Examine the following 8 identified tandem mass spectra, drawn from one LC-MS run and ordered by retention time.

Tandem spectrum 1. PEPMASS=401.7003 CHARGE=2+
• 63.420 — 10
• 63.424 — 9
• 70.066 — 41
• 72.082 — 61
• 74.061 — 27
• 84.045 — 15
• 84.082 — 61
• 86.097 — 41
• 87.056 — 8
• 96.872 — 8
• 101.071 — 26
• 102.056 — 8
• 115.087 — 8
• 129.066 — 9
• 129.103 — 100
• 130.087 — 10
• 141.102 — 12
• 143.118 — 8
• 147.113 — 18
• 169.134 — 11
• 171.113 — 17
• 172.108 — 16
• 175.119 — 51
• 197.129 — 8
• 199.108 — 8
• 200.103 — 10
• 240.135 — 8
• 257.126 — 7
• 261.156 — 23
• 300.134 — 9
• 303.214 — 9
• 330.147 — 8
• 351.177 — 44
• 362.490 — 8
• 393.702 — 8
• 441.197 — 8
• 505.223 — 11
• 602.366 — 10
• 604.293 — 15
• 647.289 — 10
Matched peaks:
| m/z | ion |
|---|---|
| 147.113 | y(1) +K |
| 261.156 | y(2) +N |
| 505.223 | y(4) +ED |
| 604.293 | y(5) +V |
| 351.177 | y(6)(2+) +P |
| 199.108 | b(2) +TP |
| 129.103 | y(1)-18 |
| 130.087 | y(1)-17 |
| 74.061 | a(1) |
| 171.113 | a(2) |
| 441.197 | int. PVED |
| 70.066 | imm(P) |
| 72.082 | imm(V) |
| 84.045 | imm(E-18) |
| 84.082 | imm(K-17) |
| 87.056 | imm(N) |
| 102.056 | imm(E) |
Best candidate: TPVEDNK
Est. probability: 99%
Precursor error: -1.0 ppm | Bond coverage: 5 of 6 | Order taken from the database: E4-D5

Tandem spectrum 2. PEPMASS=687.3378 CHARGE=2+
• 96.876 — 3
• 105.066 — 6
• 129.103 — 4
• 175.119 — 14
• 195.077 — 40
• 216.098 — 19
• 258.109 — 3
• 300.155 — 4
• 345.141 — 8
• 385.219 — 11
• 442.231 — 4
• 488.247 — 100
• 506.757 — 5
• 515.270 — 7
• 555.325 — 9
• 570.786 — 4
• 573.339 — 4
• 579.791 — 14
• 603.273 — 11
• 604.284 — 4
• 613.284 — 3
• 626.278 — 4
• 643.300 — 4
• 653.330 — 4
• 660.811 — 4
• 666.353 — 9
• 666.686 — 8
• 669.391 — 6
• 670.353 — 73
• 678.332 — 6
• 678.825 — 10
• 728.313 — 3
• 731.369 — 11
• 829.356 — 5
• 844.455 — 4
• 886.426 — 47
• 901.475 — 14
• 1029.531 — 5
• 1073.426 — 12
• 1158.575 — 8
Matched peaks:
| m/z | ion |
|---|---|
| 175.119 | y(1) +R |
| 488.247 | y(4) +PSE |
| 603.273 | y(5) +D |
| 731.369 | y(6) +K |
| 844.455 | y(7) +L |
| 901.475 | y(8) +G |
| 1029.531 | y(9) +Q |
| 515.270 | y(9)(2+) |
| 1158.575 | y(10) +E |
| 579.791 | y(10)(2+) |
| 216.098 | b(2) +SQ |
| 345.141 | b(3) +E |
| 643.300 | b(6) +QGL |
| 886.426 | b(8) +KD |
| 442.231 | y(8)-18(2+) |
| 506.757 | y(9)-17(2+) |
| 570.786 | y(10)-18(2+) |
| 626.278 | b(6)-17 |
| 678.332 | prec-18(2+) |
| 678.825 | prec-17(2+) |
| 258.109 | int. QE |
Best candidate: SQEQGLKDPSER
Est. probability: 99%
Precursor error: +2.0 ppm | Bond coverage: 8 of 11 | Order taken from the database: S1-Q2, P9-E11

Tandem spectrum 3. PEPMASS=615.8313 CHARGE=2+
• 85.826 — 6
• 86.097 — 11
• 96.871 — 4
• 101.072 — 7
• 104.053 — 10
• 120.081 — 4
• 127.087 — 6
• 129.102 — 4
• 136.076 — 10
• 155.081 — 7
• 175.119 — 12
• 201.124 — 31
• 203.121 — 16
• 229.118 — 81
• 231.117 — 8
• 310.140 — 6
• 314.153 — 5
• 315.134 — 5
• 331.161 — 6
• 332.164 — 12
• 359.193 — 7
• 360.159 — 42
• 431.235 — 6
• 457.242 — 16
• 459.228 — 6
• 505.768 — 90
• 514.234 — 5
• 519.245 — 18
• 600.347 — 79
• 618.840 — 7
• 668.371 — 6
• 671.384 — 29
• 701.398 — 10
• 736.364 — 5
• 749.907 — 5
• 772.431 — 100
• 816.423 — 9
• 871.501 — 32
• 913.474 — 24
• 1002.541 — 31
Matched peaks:
| m/z | ion |
|---|---|
| 175.119 | y(1) +R |
| 600.347 | y(6) |
| 671.384 | y(7) +A |
| 772.431 | y(8) +T |
| 871.501 | y(9) +V |
| 1002.541 | y(10) +M |
| 229.118 | b(2) +VE |
| 360.159 | b(3) +M |
| 459.228 | b(4) +V |
| 201.124 | a(2) |
| 332.164 | a(3) |
| 431.235 | a(4) |
| 203.121 | int. MV-28 |
| 231.117 | int. MV |
| 104.053 | imm(M) |
Best candidate: VEMVTAPAASVR
Est. probability: 99%
Precursor error: +3.4 ppm | Bond coverage: 6 of 11 | Order taken from the database: V1-E2, P7-V11

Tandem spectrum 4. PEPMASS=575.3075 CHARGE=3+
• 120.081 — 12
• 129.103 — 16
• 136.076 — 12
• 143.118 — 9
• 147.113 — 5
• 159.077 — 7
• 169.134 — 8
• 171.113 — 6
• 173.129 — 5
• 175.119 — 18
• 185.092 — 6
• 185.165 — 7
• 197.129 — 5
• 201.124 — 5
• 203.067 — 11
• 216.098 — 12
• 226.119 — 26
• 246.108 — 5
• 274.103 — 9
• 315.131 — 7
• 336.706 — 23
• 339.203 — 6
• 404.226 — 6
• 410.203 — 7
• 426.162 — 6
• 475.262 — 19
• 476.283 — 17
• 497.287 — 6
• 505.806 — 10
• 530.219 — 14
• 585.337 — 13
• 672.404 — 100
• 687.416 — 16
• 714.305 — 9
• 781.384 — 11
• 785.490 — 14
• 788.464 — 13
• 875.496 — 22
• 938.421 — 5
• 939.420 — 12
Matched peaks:
| m/z | ion |
|---|---|
| 175.119 | y(1) +R |
| 476.283 | y(4) +TTV |
| 672.404 | y(6) +PV |
| 336.706 | y(6)(2+) |
| 785.490 | y(7) +L |
| 505.806 | y(9)(2+) +PQ |
| 216.098 | b(2) +SQ |
| 530.219 | b(5) +QDA |
| 714.305 | b(7) +PS |
| 939.420 | b(9) +PQ |
| 497.287 | y(9)-17(2+) |
| 169.134 | int. PV-28 |
| 173.129 | int. VT-28 |
| 185.092 | int. PS |
| 197.129 | int. PV |
| 201.124 | int. VT |
| 226.119 | int. PQ |
| 315.131 | int. QDA |
| 339.203 | int. PQL |
| 410.203 | int. PSPQ |
Best candidate: SQQDAPSPQLPVTTVR
Est. probability: 90%
Precursor error: +6.1 ppm | Bond coverage: 7 of 15 | Order taken from the database: S1-Q2, Q3-A5, P6-S7, P8-Q9, P11-V12, T13-V15

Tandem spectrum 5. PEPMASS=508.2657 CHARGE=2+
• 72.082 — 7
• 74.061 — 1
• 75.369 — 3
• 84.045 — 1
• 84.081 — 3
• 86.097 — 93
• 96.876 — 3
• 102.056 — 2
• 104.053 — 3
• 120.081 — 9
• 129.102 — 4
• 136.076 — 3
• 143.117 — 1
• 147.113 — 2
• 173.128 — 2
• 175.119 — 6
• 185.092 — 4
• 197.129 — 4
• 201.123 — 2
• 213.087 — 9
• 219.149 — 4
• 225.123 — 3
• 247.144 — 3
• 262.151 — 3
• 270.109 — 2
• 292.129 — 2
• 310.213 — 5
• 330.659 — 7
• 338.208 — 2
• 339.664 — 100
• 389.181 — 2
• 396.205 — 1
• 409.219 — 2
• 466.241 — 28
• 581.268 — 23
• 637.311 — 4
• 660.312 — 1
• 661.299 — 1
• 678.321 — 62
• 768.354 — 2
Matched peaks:
| m/z | ion |
|---|---|
| 175.119 | y(1) +R |
| 262.151 | y(2) +S |
| 409.219 | y(3) +F |
| 466.241 | y(4) +G |
| 581.268 | y(5) +D |
| 678.321 | y(6) +P |
| 339.664 | y(6)(2+) |
| 396.205 | y(7)(2+) +I |
| 225.123 | b(2) +[-17.0265]-QL |
| 338.208 | b(3) +I |
| 660.312 | y(6)-18 |
| 661.299 | y(6)-17 |
| 330.659 | y(6)-18(2+) |
| 84.045 | a(1) |
| 197.129 | a(2) |
| 310.213 | a(3) |
| 185.092 | int. PD-28 |
| 213.087 | int. PD |
| 270.109 | int. PDG |
| 292.129 | int. GFS |
| 86.097 | imm(L/I) |
| 120.081 | imm(F) |
Best candidate: [-17.0265]-QLIPDGFSR
Est. probability: 99%
Precursor error: +3.3 ppm | Bond coverage: 7 of 8 | Order taken from the database: Q1-L2

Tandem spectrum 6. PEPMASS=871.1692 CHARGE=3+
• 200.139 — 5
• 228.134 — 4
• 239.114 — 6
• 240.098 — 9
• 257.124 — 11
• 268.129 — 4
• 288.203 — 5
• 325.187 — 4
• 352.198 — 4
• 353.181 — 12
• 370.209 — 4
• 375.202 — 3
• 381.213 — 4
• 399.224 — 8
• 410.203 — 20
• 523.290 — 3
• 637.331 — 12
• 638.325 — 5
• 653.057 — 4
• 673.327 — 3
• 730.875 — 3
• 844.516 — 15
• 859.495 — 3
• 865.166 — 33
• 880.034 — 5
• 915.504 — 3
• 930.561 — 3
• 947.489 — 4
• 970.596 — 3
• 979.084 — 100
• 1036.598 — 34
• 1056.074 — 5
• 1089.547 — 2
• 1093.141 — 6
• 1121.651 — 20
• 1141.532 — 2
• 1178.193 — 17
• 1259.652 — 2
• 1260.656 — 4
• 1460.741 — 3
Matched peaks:
| m/z | ion |
|---|---|
| 288.203 | y(2) +LR |
| 844.516 | y(15)(2+) |
| 880.034 | y(16)(2+) +A |
| 930.561 | y(17)(2+) +T |
| 979.084 | y(18)(2+) +P |
| 1036.598 | y(19)(2+) +D |
| 1093.141 | y(20)(2+) +L |
| 1121.651 | y(21)(2+) +G |
| 1178.193 | y(22)(2+) +L |
| 257.124 | b(2) +QQ |
| 370.209 | b(3) +L |
| 239.114 | b(2)-18 |
| 240.098 | b(2)-17 |
| 352.198 | b(3)-18 |
| 353.181 | b(3)-17 |
| 410.203 | b(4)-17 |
| 523.290 | b(5)-17 |
| 637.331 | b(6)-18 |
| 865.166 | prec-18(3+) |
| 399.224 | int. LGLD |
Best candidate: QQLGLDPTAPVLLLVPASRPQELR
Est. probability: 90%
Precursor error: +0.0 ppm | Bond coverage: 9 of 23 | Order taken from the database: P10-E22, L23-R24

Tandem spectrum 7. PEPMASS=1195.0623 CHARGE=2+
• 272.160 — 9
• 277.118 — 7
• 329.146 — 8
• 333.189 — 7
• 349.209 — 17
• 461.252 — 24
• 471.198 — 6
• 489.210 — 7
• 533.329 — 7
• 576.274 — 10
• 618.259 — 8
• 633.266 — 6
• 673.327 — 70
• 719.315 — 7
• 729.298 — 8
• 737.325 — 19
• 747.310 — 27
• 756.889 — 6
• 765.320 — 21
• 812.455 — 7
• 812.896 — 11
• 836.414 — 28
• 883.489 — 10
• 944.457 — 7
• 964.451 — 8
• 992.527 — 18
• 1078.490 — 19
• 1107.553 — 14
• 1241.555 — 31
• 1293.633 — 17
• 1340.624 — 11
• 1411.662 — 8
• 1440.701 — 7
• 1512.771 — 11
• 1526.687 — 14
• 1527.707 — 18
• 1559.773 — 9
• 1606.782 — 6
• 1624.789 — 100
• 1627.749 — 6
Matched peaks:
| m/z | ion |
|---|---|
| 349.209 | y(3) +TTK |
| 533.329 | y(5) +AI |
| 992.527 | y(10) |
| 1107.553 | y(11) +D |
| 1293.633 | y(12) +W |
| 1440.701 | y(13) +F |
| 1624.789 | y(15) +PS |
| 812.896 | y(15)(2+) |
| 277.118 | b(2) +FE |
| 765.320 | b(7) |
| 1606.782 | y(15)-18 |
| 747.310 | b(7)-18 |
| 737.325 | a(7) |
| 633.266 | int. PSFWD |
Best candidate: FESGTGWPSFWDGVSSEAITTK
Est. probability: 90%
Precursor error: +8.0 ppm | Bond coverage: 8 of 21 | Order taken from the database: F1-E2, S3-W7, P8-S9, G13-E17, A18-I19, T20-K22

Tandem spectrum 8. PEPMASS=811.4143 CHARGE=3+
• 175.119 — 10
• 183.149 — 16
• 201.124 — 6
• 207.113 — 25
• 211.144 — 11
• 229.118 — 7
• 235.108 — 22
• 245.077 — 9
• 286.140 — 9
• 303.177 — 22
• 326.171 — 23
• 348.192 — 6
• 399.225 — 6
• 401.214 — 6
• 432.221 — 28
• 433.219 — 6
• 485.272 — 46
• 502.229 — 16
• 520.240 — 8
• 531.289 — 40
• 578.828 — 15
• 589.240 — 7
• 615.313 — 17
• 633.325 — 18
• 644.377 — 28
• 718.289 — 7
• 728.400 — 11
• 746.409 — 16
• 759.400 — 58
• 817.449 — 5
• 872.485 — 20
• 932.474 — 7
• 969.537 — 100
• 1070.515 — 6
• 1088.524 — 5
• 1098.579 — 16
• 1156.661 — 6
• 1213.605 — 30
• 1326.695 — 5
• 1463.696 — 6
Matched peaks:
| m/z | ion |
|---|---|
| 175.119 | y(1) +R |
| 303.177 | y(2) +Q |
| 432.221 | y(3) +E |
| 531.289 | y(4) +V |
| 644.377 | y(5) +I |
| 759.400 | y(6) +D |
| 872.485 | y(7) +L |
| 969.537 | y(8) +P |
| 485.272 | y(8)(2+) |
| 1098.579 | y(9) +E |
| 1213.605 | y(10) +D |
| 1326.695 | y(11) +L |
| 235.108 | b(2) +SF |
| 348.192 | b(3) +L |
| 520.240 | b(5) +GD |
| 633.325 | b(6) +L |
| 746.409 | b(7) +I |
| 817.449 | b(8) +A |
| 932.474 | b(9) +D |
| 1463.696 | b(14) |
| 502.229 | b(5)-18 |
| 615.313 | b(6)-18 |
| 728.400 | b(7)-18 |
| 1088.524 | b(11)-18 |
| 207.113 | a(2) |
| 183.149 | int. PL-28 |
| 201.124 | int. SL |
| 211.144 | int. PL |
| 229.118 | int. DL |
| 245.077 | int. DE |
| 286.140 | int. LGD |
| 326.171 | int. PLD |
| 399.225 | int. LGDL |
Best candidate: SFLGDLIADSSLDEPLDIVEQR
Est. probability: 99%
Precursor error: +3.8 ppm | Bond coverage: 18 of 21 | Order taken from the database: S1-F2, G4-D5

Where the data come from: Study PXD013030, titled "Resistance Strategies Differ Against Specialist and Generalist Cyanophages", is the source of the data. The sample: organism: Synechococcus; treatment: cyanophage infection. Proteins were digested with trypsin. Acquisition details: instrument Q Exactive, fragmentation HCD.